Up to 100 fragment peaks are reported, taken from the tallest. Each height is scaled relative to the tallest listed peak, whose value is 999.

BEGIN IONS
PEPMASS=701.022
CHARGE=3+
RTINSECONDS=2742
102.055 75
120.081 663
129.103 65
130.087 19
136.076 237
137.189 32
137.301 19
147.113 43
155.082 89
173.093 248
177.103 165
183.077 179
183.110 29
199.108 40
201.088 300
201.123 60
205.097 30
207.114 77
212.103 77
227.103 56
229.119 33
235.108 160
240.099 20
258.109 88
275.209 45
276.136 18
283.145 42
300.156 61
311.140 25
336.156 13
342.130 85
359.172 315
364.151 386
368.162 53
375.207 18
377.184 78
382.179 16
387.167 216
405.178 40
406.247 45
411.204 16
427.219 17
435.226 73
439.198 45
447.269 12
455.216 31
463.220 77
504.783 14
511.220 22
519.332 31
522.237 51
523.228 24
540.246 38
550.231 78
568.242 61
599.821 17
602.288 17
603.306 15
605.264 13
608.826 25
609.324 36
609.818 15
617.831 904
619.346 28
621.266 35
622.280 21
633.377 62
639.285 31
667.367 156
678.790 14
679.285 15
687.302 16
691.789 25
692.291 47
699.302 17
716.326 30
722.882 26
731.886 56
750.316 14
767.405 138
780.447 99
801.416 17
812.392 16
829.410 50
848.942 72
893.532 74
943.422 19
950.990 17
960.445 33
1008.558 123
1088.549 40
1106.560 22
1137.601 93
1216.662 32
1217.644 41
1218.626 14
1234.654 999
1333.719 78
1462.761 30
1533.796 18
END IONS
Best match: EAGFYAEVPEDLFNLMKK, near certain
Molecular formula: C97H145N21O29S
Share of listed intensity explained: 85%
Bonds covered: 16 of 17
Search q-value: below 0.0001
Protein: Small ribosomal subunit protein uS15 (rps15, Q6LWX5)
Organism: Methanococcus maripaludis
Neutral mass: 2100.044 Da
Stretches of unproven order: E1-A2
Peak annotations:
- 147.113: y(1)
- 275.209: y(2)
- 406.247: y(3)
- 519.332: y(4)
- 633.377: y(5)
- 780.447: y(6)
- 893.532: y(7)
- 447.269: y(7)++
- 1008.558: y(8)
- 504.783: y(8)++
- 1137.601: y(9)
- 1234.654: y(10)
- 617.831: y(10)++
- 1333.719: y(11)
- 667.367: y(11)++
- 1462.761: y(12)
- 731.886: y(12)++
- 1533.796: y(13)
- 767.405: y(13)++
- 848.942: y(14)++
- 950.990: y(16)++
- 201.088: b(2)
- 258.109: b(3)
- 405.178: b(4)
- 568.242: b(5)
- 639.285: b(6)
- 129.103: y(1)-H2O
- 130.087: y(1)-NH3
- 608.826: y(10)-H2O++
- 722.882: y(12)-H2O++
- 183.077: b(2)-H2O
- 240.099: b(3)-H2O
- 387.167: b(4)-H2O
- 550.231: b(5)-H2O
- 621.266: b(6)-H2O
- 750.316: b(7)-H2O
- 102.055: a(1)
- 173.093: a(2)
- 377.184: a(4)
- 540.246: a(5)
- 177.103: int. GF-CO
- 199.108: int. PE-CO
- 201.123: int. EV-CO
- 205.097: int. GF
- 207.114: int. YA-CO
- 227.103: int. PE
- 229.119: int. EV
- 235.108: int. YA
- 276.136: int. AGF
- 283.145: int. FY-CO
- 300.156: int. AEV
- 311.140: int. FY
- 342.130: int. PED
- 364.151: int. YAE
- 368.162: int. GFY
- 382.179: int. FYA
- 439.198: int. AGFY
- 455.216: int. EVPE
- 463.220: int. YAEV
- 511.220: int. FYAE
- 602.288: int. PEDLF
- 716.326: int. PEDLFN
- 120.081: F immonium
- 136.076: Y immonium
- 609.324: y(10)-H2O++ isotope

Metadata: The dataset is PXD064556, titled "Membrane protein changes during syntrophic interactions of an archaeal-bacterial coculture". Species listed for the study: Nitratidesulfovibrio vulgaris str. Hildenborough and Methanococcus maripaludis S2. Conditions of this sample: treatment: monoculture; material: whole cells; medium: CCMA medium, anaerobic, 37 °C; time: stationary phase. The digest was prepared with trypsin. Instrument and fragmentation method: Orbitrap Exploris 480, HCD.